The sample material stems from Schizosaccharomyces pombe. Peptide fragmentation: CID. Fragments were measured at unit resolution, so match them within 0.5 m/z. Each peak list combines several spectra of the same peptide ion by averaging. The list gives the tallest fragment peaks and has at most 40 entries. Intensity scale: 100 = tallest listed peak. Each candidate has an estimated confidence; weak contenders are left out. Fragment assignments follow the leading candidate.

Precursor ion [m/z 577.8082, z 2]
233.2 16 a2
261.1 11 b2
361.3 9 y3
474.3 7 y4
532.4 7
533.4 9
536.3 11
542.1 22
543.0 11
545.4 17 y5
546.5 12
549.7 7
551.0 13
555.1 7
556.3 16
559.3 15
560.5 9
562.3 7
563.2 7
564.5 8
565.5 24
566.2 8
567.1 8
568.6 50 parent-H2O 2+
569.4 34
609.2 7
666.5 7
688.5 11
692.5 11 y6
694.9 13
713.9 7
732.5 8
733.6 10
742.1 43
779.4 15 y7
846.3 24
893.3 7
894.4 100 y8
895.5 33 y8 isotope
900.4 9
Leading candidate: FLDSFAIVDK, confident
PTMs: none; Elemental formula: C55H83N11O16; Calculated mass: 1153.6019 Da; Intensity explained: 41%